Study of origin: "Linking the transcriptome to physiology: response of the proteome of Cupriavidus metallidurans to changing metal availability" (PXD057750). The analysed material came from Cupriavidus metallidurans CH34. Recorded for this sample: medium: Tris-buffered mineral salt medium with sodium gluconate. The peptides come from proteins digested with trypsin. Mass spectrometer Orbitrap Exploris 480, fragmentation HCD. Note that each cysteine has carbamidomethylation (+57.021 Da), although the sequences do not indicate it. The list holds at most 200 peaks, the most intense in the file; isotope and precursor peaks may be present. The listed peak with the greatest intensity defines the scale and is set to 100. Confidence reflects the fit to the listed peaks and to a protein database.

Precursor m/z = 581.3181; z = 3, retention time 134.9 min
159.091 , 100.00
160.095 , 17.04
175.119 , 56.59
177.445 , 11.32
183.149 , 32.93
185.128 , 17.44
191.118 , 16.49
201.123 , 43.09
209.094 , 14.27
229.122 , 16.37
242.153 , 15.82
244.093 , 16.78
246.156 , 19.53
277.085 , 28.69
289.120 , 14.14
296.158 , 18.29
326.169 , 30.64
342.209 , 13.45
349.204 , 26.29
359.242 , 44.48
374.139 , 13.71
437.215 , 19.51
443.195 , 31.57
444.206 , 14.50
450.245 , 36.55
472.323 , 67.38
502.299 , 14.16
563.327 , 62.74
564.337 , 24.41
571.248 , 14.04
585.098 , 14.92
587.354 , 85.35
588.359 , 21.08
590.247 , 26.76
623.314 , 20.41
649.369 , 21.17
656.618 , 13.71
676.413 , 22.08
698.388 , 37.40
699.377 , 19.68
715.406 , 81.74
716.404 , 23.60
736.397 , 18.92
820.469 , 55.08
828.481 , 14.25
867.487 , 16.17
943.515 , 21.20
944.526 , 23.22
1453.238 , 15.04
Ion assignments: 175.12 is y1+ +R | 450.25 is y3+ +QF | 563.33 is y4+ +L | 676.41 is y5+ +L | 820.47 is y7+ +GS | 185.13 is b2+ +IA | 437.22 is b4+ +DH | 623.31 is b6+ +VS | 736.40 is b7+ +L | 502.30 is int. LLQF | 159.09 is immonium W | 160.10 is immonium W 13C
Leading candidate: IADHVSLWGSLLQFR 99%
Modifications: none | Precursor error: +0.8 ppm | Intensity explained: 31% | Bonds covered: 9 of 14 | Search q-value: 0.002 | Protein: D-malate dehydrogenase (decarboxylating) (ttuC, Q1LRD6) | Protein's organism: Cupriavidus metallidurans | Order taken from the database: I1-A2, D3-H4, V5-S6, G9-S10, Q13-F14